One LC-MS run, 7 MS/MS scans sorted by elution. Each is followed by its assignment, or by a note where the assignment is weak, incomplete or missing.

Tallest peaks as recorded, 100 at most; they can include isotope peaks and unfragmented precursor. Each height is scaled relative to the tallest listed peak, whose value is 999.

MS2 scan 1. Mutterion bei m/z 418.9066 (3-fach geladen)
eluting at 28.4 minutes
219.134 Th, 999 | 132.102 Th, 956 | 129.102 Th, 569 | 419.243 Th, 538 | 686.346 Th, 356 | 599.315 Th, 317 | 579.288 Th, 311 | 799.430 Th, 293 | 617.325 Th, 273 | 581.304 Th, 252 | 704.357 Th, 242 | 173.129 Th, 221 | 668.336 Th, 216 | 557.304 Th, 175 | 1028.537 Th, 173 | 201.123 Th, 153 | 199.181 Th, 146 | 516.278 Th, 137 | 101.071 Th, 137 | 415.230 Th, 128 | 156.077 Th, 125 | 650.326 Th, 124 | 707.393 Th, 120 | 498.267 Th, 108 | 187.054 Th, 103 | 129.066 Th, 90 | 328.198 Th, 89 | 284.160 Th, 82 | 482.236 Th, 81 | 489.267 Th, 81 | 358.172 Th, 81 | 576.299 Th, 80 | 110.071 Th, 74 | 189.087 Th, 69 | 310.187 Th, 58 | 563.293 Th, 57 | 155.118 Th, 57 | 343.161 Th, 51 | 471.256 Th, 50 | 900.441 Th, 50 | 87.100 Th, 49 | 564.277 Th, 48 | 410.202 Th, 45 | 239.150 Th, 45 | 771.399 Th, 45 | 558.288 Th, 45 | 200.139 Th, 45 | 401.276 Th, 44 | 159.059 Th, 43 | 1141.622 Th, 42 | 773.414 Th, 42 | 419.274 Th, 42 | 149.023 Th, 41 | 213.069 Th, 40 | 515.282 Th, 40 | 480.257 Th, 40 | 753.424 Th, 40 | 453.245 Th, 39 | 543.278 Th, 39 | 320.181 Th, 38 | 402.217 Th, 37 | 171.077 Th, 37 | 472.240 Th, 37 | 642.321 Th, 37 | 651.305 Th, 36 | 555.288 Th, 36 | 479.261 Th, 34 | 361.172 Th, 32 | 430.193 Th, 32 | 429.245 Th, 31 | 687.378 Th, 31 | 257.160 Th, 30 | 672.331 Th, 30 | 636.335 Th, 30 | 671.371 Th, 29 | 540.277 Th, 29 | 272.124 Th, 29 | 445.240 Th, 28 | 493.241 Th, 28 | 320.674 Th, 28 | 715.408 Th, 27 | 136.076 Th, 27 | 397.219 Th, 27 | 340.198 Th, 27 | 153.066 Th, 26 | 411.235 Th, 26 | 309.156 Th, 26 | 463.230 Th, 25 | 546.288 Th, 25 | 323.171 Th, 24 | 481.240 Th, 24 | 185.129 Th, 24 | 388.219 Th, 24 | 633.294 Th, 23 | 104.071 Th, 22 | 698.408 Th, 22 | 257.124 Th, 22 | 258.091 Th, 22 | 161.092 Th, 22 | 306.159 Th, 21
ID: LIKEVDAKTTH
Confidence in the match: very likely, 90%
Competing matches: none in contention
Identified fragments:
mz,ion
110.071,immonium H
129.066,y2^2+
156.077,y1
199.181,a2
257.124,y2
358.172,y3
540.277,y5-17
557.304,y5
672.331,y6
698.408,b6
771.399,y7
900.441,y8
1028.537,y9
1141.622,y10
Likely also present: GAKASTTSL [z=2] - y1 132.102, y2 219.134, b3 257.160, y3 320.181, b4 328.198, b5 415.230, b6 516.278, b7 617.325, b8 704.357, y7 707.393

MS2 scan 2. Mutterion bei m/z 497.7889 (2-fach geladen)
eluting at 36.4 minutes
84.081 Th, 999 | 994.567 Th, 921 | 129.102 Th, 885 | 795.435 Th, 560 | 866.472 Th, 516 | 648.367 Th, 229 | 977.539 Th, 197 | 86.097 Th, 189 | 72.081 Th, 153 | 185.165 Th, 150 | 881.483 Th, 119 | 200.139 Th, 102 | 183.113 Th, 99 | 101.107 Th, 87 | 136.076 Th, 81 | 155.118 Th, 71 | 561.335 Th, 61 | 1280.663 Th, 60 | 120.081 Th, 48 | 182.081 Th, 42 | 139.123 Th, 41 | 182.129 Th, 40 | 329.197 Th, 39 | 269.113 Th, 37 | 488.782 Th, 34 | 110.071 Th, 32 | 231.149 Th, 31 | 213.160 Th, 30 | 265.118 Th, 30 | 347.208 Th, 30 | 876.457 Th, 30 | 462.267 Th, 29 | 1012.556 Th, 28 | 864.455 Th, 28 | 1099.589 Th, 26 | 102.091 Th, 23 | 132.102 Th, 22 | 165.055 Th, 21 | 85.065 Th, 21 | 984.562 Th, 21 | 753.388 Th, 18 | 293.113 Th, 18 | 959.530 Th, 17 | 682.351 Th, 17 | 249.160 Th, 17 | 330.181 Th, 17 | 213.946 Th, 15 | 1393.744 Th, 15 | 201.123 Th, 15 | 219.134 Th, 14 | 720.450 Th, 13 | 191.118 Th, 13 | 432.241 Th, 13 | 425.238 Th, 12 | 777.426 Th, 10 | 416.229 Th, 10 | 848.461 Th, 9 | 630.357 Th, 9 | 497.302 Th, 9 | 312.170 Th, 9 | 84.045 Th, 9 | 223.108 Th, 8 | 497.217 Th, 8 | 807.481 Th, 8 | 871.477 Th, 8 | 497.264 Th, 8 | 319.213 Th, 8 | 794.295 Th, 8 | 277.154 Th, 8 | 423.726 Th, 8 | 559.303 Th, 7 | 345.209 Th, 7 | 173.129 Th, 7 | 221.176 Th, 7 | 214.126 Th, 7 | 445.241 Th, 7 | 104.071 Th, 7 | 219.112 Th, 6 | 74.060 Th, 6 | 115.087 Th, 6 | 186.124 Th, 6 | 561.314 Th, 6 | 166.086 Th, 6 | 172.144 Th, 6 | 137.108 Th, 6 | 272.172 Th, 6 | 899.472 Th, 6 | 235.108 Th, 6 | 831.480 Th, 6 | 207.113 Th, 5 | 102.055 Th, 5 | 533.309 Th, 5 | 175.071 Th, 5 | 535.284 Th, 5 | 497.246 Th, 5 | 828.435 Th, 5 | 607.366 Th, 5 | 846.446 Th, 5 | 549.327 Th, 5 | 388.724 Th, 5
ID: KAFSVRSSL
Confidence in the match: near certain, 99%
Competing matches: none in contention
Identified fragments:
mz,ion
72.081,immonium V
84.081,immonium K-17
86.097,immonium L/I
101.107,a1
120.081,immonium F
132.102,y1
172.144,a2
182.129,b2-18
183.113,b2-17
200.139,b2
201.123,y2-18
219.134,y2
319.213,a3
329.197,b3-18
330.181,b3-17
345.209,b6^2+
347.208,b3
388.724,b7^2+
416.229,b4-18
423.726,b8-17^2+
432.241,b8^2+
445.241,y4-17
462.267,y4
488.782,parent-18^2+
533.309,b5
561.335,y5
630.357,y6-18
648.367,y6
777.426,y7-18
795.435,y7
846.446,b8-17
848.461,y8-18
866.472,y8
994.567,parent

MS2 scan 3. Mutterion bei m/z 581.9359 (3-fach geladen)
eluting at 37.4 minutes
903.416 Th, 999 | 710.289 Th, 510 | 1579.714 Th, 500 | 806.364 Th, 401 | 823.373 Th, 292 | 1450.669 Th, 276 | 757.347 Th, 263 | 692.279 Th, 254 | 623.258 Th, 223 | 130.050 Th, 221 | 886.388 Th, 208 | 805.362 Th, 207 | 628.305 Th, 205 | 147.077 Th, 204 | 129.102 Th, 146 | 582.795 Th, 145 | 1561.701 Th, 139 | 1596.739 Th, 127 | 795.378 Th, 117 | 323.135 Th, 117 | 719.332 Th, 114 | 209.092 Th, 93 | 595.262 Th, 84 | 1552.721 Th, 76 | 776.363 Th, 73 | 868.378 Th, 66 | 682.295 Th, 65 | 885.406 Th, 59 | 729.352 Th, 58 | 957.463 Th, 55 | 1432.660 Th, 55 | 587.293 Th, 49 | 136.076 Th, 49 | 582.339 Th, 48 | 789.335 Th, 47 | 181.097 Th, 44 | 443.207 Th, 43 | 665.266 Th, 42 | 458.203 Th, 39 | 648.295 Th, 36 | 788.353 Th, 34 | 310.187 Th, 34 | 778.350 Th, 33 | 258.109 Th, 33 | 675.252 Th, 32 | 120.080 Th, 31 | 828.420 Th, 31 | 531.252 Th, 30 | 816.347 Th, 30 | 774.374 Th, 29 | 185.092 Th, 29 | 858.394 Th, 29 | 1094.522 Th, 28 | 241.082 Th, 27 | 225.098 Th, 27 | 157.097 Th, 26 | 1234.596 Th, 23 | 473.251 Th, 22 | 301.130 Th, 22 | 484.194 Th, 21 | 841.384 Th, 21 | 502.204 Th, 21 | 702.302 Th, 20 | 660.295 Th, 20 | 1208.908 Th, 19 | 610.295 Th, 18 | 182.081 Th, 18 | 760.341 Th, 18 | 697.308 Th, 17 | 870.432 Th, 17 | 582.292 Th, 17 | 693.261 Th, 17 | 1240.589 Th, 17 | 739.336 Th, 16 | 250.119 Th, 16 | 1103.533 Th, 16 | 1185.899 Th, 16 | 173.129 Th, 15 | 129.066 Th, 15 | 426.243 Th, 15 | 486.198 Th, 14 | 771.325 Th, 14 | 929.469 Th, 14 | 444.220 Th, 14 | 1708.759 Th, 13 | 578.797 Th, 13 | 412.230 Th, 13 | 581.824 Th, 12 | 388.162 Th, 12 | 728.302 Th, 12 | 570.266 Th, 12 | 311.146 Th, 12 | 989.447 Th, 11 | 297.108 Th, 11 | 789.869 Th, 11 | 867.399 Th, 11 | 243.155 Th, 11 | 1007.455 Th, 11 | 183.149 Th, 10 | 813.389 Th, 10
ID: EPNYHSLPSARTDEQ
Confidence in the match: near certain, 99%
Competing matches: none in contention
Identified fragments:
mz,ion
129.066,y1-18
130.050,y1-17
136.076,immonium Y
147.077,y1
157.097,internal PS-28
185.092,internal PS
209.092,b2-18
225.098,internal HS
258.109,y2-18
301.130,internal YH
323.135,b3-18
388.162,internal YHS
412.230,internal PSAR
443.207,y8-18^2+
444.220,internal ARTD
486.198,b4-18
502.204,internal NYHS
623.258,b5-18
628.305,internal PSARTD
648.295,y5
702.302,y6-17
710.289,b6-18
719.332,y6
728.302,b6
788.353,y7-18
789.335,y7-17
806.364,y7
813.389,a7
823.373,b7-18
841.384,b7
885.406,y8-18
886.388,y8-17
903.416,y8
1007.455,b9-18
1103.533,y10
1234.596,b11-18
1240.589,y11
1450.669,b13-18
1579.714,b14-18
1596.739,y14-18

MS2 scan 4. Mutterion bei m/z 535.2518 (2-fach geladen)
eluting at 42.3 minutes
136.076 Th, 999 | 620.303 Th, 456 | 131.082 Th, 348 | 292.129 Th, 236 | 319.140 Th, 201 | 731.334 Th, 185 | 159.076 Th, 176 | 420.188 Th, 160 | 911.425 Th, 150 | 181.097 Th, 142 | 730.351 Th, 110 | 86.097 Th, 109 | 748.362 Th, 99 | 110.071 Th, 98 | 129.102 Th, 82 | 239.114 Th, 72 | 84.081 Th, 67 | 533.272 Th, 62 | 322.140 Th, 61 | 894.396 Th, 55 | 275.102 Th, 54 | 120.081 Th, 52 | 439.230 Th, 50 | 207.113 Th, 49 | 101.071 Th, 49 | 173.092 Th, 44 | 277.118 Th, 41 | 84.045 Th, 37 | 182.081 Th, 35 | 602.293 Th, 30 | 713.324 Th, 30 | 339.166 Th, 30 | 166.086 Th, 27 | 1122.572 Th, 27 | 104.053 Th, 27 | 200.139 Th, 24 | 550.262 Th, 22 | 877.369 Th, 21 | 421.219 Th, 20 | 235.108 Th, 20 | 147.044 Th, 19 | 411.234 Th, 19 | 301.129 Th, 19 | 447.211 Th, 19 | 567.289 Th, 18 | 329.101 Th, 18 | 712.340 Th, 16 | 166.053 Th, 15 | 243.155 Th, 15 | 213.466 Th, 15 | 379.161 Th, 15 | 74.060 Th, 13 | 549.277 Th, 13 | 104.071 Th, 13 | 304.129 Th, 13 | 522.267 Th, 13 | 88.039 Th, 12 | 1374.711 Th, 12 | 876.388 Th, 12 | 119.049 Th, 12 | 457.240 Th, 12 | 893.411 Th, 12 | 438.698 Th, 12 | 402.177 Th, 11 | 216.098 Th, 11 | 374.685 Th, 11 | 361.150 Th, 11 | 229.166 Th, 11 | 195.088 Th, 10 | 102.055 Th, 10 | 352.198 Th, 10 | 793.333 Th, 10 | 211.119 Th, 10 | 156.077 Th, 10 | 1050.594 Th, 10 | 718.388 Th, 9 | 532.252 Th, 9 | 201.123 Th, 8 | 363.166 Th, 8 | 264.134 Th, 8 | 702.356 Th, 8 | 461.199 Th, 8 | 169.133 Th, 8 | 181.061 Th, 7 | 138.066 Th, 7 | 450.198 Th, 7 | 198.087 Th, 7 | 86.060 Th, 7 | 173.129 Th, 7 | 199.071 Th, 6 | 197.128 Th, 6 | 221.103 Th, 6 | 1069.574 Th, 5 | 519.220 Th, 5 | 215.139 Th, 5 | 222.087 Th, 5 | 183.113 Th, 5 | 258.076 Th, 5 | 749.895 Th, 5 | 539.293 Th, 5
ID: SAYQSITHY
Confidence in the match: near certain, 99%
Competing matches: none in contention
Identified fragments:
mz,ion
74.060,immonium T
84.045,immonium Q-17
86.097,immonium L/I
101.071,immonium Q
110.071,immonium H
131.082,a2
136.076,immonium Y
159.076,b2
173.129,internal SI-28
182.081,y1
183.113,internal SI-18
197.128,internal IT-18
198.087,internal QS-18
201.123,internal SI
207.113,internal AY-28
211.119,internal TH-28
215.139,internal IT
216.098,internal QS
221.103,internal TH-18
235.108,internal AY
239.114,internal TH
264.134,internal YQ-28
292.129,internal YQ
301.129,y2-18
304.129,b3-18
319.140,y2
322.140,b3
352.198,internal ITH
361.150,internal YQS-18
363.166,internal AYQ
374.685,y6^2+
379.161,internal YQS
402.177,y3-18
420.188,y3
439.230,internal SITH
447.211,y7-18^2+
450.198,b4
519.220,b5-18
533.272,y4
602.293,y5-18
620.303,y5
730.351,y6-18
731.334,y6-17
748.362,y6
893.411,y7-18
894.396,y7-17
911.425,y7

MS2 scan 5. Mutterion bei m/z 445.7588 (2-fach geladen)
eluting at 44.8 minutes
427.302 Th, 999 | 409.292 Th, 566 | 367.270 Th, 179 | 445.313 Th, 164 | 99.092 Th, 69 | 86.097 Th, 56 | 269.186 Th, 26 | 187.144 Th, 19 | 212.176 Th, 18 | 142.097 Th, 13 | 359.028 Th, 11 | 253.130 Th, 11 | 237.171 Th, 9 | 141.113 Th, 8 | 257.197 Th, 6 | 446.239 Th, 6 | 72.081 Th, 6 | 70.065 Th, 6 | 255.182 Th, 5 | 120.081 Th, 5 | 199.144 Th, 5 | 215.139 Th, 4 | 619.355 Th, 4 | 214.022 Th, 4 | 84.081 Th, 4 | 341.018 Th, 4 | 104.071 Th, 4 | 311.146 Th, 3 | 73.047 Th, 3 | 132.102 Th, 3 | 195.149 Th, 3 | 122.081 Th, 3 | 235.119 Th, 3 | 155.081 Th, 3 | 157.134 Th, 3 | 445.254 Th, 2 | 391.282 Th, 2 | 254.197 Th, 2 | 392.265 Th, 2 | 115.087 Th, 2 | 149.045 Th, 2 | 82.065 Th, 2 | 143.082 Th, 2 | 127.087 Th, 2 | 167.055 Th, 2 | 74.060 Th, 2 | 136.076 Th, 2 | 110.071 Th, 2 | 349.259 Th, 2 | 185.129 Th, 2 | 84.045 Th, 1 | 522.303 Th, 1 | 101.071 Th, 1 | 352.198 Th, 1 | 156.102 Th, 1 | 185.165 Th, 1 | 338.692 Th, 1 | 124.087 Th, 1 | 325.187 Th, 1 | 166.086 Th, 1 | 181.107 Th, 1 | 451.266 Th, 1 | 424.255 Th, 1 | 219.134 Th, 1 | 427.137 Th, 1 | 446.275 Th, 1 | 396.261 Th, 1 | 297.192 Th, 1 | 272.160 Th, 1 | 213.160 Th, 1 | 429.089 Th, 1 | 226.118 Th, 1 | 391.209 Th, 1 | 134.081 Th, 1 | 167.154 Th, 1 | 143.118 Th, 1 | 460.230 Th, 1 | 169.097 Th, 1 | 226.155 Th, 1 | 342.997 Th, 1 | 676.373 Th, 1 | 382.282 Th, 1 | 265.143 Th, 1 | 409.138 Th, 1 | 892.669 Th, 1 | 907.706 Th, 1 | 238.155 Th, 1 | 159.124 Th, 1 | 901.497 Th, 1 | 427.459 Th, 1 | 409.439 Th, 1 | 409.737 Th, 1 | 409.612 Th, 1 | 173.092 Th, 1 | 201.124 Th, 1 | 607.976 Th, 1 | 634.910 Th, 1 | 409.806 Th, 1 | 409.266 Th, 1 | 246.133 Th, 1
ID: TLGPAVVPH
Confidence in the match: toss-up, 60%
Competing matches: none in contention
Identified fragments:
mz,ion
70.065,immonium P
72.081,immonium V
74.060,a1
86.097,immonium L/I
110.071,immonium H
187.144,a2
215.139,b2
235.119,y2-18
253.130,y2
272.160,b3
338.692,y7^2+
352.198,y3
451.266,y4
522.303,y5
619.355,y6
676.373,y7

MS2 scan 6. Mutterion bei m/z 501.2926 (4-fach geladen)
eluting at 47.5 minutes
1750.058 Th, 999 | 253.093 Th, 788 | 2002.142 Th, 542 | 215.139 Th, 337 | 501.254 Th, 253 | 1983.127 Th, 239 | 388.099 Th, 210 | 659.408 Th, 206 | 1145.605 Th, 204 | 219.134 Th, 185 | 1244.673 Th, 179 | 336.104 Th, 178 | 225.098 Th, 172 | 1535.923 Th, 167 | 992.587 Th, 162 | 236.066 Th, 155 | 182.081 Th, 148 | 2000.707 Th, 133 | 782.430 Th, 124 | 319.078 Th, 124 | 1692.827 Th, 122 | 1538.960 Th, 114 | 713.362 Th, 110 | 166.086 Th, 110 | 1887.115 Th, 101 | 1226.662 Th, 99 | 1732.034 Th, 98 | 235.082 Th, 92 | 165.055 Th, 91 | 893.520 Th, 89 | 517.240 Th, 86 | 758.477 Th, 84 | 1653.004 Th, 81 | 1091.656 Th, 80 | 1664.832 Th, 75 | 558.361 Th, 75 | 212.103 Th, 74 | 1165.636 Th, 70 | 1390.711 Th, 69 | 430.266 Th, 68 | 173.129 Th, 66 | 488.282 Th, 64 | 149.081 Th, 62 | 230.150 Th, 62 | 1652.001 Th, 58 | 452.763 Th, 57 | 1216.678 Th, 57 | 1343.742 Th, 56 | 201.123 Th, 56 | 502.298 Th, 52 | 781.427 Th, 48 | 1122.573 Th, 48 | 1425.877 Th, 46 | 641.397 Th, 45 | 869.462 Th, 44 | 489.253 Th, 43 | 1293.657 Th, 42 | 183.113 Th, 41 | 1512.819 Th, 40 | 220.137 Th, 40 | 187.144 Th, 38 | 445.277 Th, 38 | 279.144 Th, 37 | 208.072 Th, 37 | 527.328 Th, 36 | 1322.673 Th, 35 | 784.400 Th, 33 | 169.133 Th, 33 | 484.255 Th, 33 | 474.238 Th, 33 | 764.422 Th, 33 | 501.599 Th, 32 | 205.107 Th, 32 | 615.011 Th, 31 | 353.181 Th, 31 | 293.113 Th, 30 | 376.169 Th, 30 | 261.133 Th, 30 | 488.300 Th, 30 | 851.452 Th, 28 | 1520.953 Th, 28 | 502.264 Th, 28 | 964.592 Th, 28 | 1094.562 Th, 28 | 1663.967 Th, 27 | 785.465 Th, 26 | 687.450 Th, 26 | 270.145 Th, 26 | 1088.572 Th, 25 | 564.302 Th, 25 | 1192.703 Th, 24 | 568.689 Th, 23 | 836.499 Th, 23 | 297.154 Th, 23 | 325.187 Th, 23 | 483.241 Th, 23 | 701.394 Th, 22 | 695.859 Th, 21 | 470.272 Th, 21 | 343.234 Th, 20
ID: DHPNIIRLEGVVTKSKPV
Confidence in the match: near certain, 99%
Competing matches: none in contention
Identified fragments:
mz,ion
173.129,internal VT-28
183.113,internal VT-18
201.123,internal VT
212.103,internal PN
215.139,y2
225.098,a2
230.150,internal TK
235.082,b2-18
253.093,b2
325.187,internal PNI
343.234,y3
430.266,y4
445.277,internal TKSK
558.361,y5
564.302,b10-18^2+
641.397,y6-18
659.408,y6
758.477,y7
1145.605,b10
1216.678,a11
1226.662,b11-18
1244.673,b11
1343.742,b12
1425.877,y13
1520.953,y14-18
1538.960,y14
1653.004,y15
1732.034,y16-18
1750.058,y16
1887.115,y17
2002.142,parent

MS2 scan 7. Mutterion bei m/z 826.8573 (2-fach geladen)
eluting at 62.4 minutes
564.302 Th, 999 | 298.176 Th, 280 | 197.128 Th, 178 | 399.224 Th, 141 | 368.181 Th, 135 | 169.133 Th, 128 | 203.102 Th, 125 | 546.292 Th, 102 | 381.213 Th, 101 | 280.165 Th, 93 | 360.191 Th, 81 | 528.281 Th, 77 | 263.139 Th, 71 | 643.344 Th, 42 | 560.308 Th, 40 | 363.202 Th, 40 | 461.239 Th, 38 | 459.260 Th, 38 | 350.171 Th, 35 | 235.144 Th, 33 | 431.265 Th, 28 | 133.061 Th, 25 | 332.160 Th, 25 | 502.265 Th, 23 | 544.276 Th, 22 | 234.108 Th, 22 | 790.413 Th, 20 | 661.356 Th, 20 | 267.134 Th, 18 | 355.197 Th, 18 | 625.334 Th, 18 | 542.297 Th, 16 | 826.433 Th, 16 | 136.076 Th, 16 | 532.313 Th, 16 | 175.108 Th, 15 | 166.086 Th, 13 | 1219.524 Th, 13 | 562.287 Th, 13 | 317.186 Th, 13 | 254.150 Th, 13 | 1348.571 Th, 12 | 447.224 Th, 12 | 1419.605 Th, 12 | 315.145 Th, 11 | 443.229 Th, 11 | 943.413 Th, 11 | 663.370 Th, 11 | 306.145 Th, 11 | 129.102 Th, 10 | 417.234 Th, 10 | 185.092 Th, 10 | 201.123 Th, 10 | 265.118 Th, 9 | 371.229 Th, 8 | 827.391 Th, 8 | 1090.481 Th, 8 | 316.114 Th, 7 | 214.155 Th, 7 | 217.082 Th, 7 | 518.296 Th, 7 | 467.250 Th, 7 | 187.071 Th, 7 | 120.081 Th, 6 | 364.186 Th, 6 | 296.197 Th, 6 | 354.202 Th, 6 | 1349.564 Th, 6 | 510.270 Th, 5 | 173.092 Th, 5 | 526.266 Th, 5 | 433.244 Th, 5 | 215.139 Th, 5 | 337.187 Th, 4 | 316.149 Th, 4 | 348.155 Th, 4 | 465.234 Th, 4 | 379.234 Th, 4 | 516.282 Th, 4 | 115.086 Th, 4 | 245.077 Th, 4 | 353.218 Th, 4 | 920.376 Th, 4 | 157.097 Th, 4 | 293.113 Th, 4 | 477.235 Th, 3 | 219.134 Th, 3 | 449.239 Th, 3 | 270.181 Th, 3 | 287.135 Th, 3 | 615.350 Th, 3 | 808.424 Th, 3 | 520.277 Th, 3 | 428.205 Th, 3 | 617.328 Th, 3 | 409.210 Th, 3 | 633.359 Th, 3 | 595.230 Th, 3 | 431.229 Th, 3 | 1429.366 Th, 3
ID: ADELTFHEFEEATN
Confidence in the match: very likely, 90%
Competing matches: none in contention
Identified fragments:
mz,ion
120.081,immonium F
133.061,y1
187.071,b2
217.082,y2-17
234.108,y2
287.135,y3-18
316.114,b3
943.413,b8
1090.481,b9
1219.524,b10
1348.571,b11
1349.564,b11 isotope
1419.605,b12

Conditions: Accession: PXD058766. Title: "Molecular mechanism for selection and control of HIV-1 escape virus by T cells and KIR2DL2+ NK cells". Organisms in this study: Homo sapiens and Human immunodeficiency virus 1. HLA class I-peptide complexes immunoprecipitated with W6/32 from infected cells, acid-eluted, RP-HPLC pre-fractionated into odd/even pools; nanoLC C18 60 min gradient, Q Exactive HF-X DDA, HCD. Experimental condition: strain: CD4.221-C*12:02; material: B lymphoblastoid cells; treatment: HIV-1 NL4-3 PolV472A infection; genotype: virus Pol V472A mutant; time: 3 days post infection; extract: HLA class I peptides (W6/32 immunoprecipitation); fraction: odd fraction pool. No digest: the peptides were measured without adding a protease.